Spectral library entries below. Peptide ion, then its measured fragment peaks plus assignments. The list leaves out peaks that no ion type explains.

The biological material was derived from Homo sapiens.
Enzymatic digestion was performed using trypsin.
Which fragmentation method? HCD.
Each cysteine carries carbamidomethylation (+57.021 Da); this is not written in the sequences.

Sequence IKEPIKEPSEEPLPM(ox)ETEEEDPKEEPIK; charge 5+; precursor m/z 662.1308
-----
129.102(100) (y1-18)
147.113(35) (y1)
242.186(27) (b2)
357.251(24) (y3)
371.229(36) (b3)
374.139(14) (internal PM(ox)E)
420.744(81) (y7(2+))
443.179(19) (internal EPSE)
486.295(14) (y4)
576.323(13) (b10(2+))
606.275(44) (y15(3+))
615.340(16) (y5)
640.841(48) (b11(2+))
689.367(28) (b12(2+))
694.381(14) (internal PKEEPI)
722.350(16) (y12(2+))
743.435(14) (y6)
745.909(27) (b13(2+))
840.482(49) (y7)
899.908(13) (y15-18(2+))
908.910(61) (y15(2+))
955.515(13) (y8)
1280.693(17) (b11)
-----
Match probability: 99%

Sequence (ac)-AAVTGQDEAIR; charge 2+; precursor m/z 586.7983
-----
143.117(4) (internal AV-28)
171.112(2) (internal AV)
173.128(1) (internal VT-28)
175.119(10) (y1)
185.092(22) (b2)
201.123(6) (internal VT)
256.165(14) (a3)
272.158(4) (internal AVT)
284.160(17) (b3)
288.200(3) (y2)
359.238(4) (y3)
366.187(1) (y6(2+))
367.193(2) (b4-18)
385.207(10) (b4)
436.217(1) (y8-18(2+))
445.218(4) (y8(2+))
485.745(1) (y9-18(2+))
488.283(8) (y4)
521.266(4) (y10-18(2+))
603.307(11) (y5)
714.345(1) (y6-17)
731.364(8) (y6)
771.359(1) (y7-17)
788.386(54) (y7)
871.423(1) (y8-18)
889.435(100) (y8)
988.503(6) (y9)
-----
Match probability: 99%